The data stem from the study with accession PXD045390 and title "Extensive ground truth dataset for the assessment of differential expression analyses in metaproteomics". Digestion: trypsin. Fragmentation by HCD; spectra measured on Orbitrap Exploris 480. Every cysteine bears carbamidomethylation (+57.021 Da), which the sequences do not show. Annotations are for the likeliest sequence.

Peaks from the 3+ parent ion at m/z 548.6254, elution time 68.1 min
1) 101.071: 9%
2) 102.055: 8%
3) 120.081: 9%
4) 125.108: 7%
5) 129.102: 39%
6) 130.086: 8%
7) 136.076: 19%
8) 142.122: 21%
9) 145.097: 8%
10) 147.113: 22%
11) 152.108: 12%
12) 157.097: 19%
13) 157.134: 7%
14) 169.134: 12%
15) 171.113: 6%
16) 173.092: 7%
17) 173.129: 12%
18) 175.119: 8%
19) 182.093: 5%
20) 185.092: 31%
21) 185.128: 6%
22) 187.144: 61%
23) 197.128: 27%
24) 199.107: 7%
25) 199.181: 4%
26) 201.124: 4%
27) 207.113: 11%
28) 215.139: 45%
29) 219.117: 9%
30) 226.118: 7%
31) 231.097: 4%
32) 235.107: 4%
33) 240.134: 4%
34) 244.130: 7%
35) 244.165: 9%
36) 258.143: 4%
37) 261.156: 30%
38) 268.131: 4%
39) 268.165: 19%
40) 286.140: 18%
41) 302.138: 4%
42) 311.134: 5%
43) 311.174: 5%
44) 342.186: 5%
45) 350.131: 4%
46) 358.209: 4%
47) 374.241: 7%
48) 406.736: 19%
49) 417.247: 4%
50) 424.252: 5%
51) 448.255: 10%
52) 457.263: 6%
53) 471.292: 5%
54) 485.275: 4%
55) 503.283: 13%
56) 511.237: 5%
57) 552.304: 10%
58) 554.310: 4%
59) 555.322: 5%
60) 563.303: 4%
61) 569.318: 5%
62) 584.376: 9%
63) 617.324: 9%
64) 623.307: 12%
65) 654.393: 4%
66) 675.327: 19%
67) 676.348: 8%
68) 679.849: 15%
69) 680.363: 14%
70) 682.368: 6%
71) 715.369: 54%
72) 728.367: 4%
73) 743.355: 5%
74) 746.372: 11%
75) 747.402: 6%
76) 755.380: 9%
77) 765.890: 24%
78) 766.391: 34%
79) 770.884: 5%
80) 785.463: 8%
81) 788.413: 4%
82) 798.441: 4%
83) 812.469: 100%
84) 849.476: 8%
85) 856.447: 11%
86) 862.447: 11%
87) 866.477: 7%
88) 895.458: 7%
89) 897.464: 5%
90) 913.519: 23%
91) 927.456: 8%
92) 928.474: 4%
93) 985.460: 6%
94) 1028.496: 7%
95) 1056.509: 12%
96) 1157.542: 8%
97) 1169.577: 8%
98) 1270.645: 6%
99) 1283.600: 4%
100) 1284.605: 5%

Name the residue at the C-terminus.
Lysine, written K.

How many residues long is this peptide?
15 residues in total.

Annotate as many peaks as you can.
mz,ion
147.113,y1
261.156,y2
374.241,y3
503.283,y4
675.327,y6
788.413,y7
623.307,y11++
679.849,y12++
715.369,y13++
765.890,y14++
215.139,b2
856.447,b8
485.275,b9++
1270.645,b12
129.102,y1-H2O
130.086,y1-NH3
244.130,y2-NH3
197.128,b2-H2O
268.165,b3-H2O
187.144,a2
286.140,int. IGD
102.055,immonium E
766.391,y14++ 13C

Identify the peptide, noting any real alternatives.
1. LTALGRDEIGDELNK (99%)

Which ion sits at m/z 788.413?
The peak at m/z 788.413 is y7: the last 7 residues (IGDELNK), charge 1+.

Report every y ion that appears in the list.
y1, y2, y3, y4, y6, y7, y11, y12, y13 and y14.